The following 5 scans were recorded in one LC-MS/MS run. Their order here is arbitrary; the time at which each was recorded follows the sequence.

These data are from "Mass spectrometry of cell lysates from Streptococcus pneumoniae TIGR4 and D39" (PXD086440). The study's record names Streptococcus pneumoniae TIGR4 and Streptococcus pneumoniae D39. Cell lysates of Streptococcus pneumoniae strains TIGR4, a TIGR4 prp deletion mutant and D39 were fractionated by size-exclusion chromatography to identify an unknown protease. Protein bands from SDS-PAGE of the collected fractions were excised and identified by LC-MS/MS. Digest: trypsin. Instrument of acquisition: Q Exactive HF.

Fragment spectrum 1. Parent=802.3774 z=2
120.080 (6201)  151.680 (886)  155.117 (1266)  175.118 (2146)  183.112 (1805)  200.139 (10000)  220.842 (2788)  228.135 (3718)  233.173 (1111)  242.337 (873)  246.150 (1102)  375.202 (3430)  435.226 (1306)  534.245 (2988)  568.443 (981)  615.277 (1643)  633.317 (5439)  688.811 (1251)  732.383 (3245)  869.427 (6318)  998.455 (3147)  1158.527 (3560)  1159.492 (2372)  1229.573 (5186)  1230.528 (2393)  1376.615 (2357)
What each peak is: 120.080 = imm(F); 175.118 = y1; 200.139 = a2; 228.135 = b2; 375.202 = b3; 435.226 = y7++; 534.245 = y4; 615.277 = y10++; 633.317 = y5; 688.811 = y11++; 732.383 = y6; 869.427 = y7; 1158.527 = y9; 1229.573 = y10; 1376.615 = y11
Assignment: NLFAC[Carbamidomethyl]EHVVNNMR
P(correct): 99%
Recorded at 60.3 min

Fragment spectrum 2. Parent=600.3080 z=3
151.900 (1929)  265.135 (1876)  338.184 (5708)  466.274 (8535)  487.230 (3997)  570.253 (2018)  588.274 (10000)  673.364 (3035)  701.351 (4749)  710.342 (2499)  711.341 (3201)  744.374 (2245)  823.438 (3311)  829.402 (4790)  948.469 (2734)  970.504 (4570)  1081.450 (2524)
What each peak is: 466.274 = y3; 487.230 = b4; 570.253 = b5-H2O; 588.274 = b5; 673.364 = a6; 701.351 = b6; 710.342 = y5; 823.438 = y6; 829.402 = b7; 970.504 = y7
Assignment: RDTNTLQFIEDYRK
P(correct): 99%
Recorded at 64.4 min

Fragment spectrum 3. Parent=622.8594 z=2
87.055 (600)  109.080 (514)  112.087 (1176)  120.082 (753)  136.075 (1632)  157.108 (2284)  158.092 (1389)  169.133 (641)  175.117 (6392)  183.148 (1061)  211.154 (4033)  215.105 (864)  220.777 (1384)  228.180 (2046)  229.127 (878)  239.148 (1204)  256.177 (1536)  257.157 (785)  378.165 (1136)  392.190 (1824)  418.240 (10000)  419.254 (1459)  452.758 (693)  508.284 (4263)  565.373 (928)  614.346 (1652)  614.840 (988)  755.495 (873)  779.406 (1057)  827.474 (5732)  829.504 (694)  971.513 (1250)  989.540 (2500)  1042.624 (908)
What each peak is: 112.087 = imm(R-NH3); 120.082 = imm(F); 157.108 = y1-H2O; 158.092 = y1-NH3; 175.117 = y1; 228.180 = a2; 239.148 = b2-NH3; 256.177 = b2; 257.157 = y2-NH3; 418.240 = y4; 565.373 = b5; 614.346 = parent-NH3++; 779.406 = y7; 827.474 = b7; 971.513 = b9; 989.540 = y9
Assignment: RVPIVFDSGVR
P(correct): 99%
Recorded at 60.2 min

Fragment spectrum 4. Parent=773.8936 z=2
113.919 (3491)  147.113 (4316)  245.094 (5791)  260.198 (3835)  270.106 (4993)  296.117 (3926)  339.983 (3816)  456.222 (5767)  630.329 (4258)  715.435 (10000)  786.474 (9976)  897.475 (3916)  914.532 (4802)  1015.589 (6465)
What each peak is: 147.113 = y1; 245.094 = internal-PM[Oxidation]; 260.198 = y2; 270.106 = b3-H2O; 715.435 = y7; 786.474 = y8; 914.532 = y9; 1015.589 = y10
Assignment: ATDPM[Oxidation]TQAPSTVALK
P(correct): 99%
Recorded at 56.6 min

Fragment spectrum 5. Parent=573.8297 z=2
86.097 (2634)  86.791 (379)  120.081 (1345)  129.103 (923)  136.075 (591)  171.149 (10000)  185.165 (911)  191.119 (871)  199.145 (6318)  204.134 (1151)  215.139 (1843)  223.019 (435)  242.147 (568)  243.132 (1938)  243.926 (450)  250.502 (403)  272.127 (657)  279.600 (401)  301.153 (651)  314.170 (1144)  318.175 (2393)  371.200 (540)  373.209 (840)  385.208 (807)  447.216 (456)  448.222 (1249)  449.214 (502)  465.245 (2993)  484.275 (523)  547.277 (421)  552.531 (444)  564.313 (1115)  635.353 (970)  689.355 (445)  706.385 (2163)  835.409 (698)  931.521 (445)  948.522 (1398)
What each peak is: 86.097 = imm(L/I); 120.081 = imm(F); 129.103 = y1-H2O; 171.149 = a2; 199.145 = b2; 204.134 = y2; 215.139 = internal-LE-CO; 243.132 = internal-LE; 301.153 = y3-NH3; 314.170 = internal-LEA; 318.175 = y3; 385.208 = internal-LEAA; 448.222 = y4-NH3; 465.245 = y4; 547.277 = y5-NH3; 564.313 = y5; 635.353 = y6; 689.355 = y7-NH3; 706.385 = y7; 948.522 = y9
Assignment: VVLEAAVFNGK
P(correct): 99%
Recorded at 63.0 min